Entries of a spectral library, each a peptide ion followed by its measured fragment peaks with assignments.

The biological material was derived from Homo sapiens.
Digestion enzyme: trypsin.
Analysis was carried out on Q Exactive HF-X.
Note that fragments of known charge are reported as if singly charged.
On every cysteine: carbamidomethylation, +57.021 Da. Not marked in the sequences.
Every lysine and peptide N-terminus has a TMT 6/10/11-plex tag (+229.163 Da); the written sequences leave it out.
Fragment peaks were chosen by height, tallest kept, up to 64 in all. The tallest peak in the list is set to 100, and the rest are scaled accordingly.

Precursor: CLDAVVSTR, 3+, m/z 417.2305
- [110.072]=7.2
- [112.087]=3.5 (Imm-R-NH3)
- [113.071]=1.9
- [115.087]=2.9
- [116.071]=4.7
- [120.081]=4.4
- [136.076]=4.5
- [141.066]=1.9
- [141.103]=2.0
- [143.118]=4.3 (internal-AV-CO)
- [144.077]=2.5
- [158.093]=11.1 (y1-NH3)
- [159.113]=1.8
- [161.093]=3.3 (internal-ST-CO)
- [170.121]=2.4
- [171.113]=2.5 (internal-AV)
- [171.150]=4.9
- [173.150]=4.7
- [175.120]=29.9 (y1)
- [175.157]=2.5
- [176.160]=3.9
- [181.607]=2.4
- [183.150]=43.8
- [184.119]=5.9
- [189.088]=4.9 (internal-ST)
- [211.145]=13.4
- [219.637]=4.4
- [230.171]=45.6 (intact tag)
- [238.149]=5.8
- [241.130]=2.1
- [248.182]=2.6
- [259.141]=9.6 (y2-NH3)
- [276.168]=6.0 (y2)
- [328.163]=3.3
- [339.235]=7.9
- [346.173]=8.7 (y3-NH3)
- [362.207]=9.9 (a1)
- [363.200]=46.6 (y3)
- [367.230]=50.8
- [376.241]=3.1
- [376.277]=49.4
- [390.202]=46.1 (b1)
- [410.272]=11.1
- [433.298]=2.8
- [438.268]=73.8
- [444.258]=4.2 (y4-H2O)
- [445.241]=3.0 (y4-NH3)
- [462.268]=65.3 (y4)
- [475.291]=4.5 (a2)
- [489.361]=71.5
- [503.286]=14.0 (b2)
- [504.335]=2.2
- [523.357]=26.9
- [546.327]=2.4
- [551.352]=36.1
- [561.337]=9.9 (y5)
- [602.446]=18.2
- [618.314]=100.0 (b3)
- [632.375]=4.8 (y6)
- [661.356]=5.2 (a4)
- [689.351]=37.0 (b4)
- [699.499]=12.2
- [760.426]=2.1 (a5)
- [788.420]=4.4 (b5)
ID confidence: 99%